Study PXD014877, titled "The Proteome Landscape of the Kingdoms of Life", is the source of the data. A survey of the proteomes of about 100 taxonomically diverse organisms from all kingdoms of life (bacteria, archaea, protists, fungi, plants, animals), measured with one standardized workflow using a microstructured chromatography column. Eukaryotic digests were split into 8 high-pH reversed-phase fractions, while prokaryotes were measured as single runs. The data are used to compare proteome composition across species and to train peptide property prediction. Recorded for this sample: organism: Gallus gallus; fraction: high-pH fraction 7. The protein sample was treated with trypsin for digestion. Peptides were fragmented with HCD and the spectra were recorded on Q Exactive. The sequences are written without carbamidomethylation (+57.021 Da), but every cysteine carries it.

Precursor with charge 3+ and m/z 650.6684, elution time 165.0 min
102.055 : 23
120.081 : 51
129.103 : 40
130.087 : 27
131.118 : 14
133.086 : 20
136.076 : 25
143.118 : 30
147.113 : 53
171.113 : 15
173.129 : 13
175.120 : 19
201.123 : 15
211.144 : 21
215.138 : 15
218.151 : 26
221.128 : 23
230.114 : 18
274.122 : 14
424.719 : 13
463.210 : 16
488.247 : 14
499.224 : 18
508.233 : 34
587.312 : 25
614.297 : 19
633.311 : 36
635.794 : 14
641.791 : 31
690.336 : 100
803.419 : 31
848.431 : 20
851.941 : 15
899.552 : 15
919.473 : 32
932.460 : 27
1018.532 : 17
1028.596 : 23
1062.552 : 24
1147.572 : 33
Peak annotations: 175.120 y1, 463.210 y3, 633.311 y5, 690.336 y6, 803.419 y7, 932.460 y8, 848.431 b7, 919.473 b8, 1018.532 b9, 1147.572 b10, 102.055 imm E
Peptide candidates:
* WPLPPQEAVELGGLQCR [99%]
Chemical formula: C87H136N24O25S
Calculated mass: 1948.9829 Da
Intensity explained: 35%
Bonds covered: 8 of 16
Protein match: FERM domain-containing protein 8 (FRMD8, A0A8V0X097)
Species: Gallus gallus
Precursor neutral mass: 1948.983 Da
Order not fixed by the main ion series: W1-E7, G13-L14, Q15-C16